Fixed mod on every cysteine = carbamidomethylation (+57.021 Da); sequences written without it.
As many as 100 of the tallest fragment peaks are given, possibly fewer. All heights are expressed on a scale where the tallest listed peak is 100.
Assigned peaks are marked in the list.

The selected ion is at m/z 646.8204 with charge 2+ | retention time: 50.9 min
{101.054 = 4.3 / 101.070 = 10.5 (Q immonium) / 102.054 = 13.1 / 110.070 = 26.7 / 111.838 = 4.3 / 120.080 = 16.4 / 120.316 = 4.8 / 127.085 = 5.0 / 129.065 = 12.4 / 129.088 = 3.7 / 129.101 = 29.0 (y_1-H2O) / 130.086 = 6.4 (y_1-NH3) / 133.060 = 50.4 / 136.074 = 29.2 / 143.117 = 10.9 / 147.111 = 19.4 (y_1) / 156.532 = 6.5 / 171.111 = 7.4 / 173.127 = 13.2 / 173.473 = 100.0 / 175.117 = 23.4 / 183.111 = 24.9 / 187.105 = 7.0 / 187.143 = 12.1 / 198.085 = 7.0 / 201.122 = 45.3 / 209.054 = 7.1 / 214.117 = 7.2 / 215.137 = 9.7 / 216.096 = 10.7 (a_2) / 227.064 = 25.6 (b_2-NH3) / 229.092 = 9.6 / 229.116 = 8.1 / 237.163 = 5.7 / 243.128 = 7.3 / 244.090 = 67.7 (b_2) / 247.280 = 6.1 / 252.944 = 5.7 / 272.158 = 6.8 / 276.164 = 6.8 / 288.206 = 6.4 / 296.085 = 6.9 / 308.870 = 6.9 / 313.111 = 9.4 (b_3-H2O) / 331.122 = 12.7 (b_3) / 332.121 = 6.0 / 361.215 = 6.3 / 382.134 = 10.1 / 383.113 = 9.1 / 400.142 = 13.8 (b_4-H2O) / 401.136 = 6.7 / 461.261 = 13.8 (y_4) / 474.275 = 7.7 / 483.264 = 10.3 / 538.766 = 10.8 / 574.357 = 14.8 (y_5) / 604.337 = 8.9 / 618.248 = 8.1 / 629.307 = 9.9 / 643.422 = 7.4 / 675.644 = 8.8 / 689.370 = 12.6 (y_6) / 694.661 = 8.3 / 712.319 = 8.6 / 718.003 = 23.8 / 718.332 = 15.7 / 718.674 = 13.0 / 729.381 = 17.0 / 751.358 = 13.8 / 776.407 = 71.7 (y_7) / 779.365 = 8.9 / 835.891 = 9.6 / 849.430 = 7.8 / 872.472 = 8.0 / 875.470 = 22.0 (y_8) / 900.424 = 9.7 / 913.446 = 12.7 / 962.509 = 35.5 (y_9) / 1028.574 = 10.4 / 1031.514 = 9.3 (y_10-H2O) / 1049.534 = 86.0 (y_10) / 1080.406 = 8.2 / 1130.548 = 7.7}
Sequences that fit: {"DQSSVSDLNSLK": "near certain"}
Precursor mass error: +0.5 ppm
Explained intensity: 36%
Cleavages seen: 8 of 11
From protein: PRKCA-binding protein (ROHU_027171, A0A498M7Q3)
Residues: 777-788
Neutral mass: 1291.626 Da

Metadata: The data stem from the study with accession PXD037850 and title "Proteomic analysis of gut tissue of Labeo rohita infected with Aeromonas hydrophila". The sample was obtained from Labeo rohita. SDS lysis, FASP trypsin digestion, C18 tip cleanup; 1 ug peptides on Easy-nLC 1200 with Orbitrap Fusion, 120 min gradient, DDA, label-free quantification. Sample details: material: intestine tissue; treatment: vehicle (PBS injection); time: 48 hours post infection. The proteins underwent trypsin digestion. MS instrument: Orbitrap Fusion | fragmentation: HCD.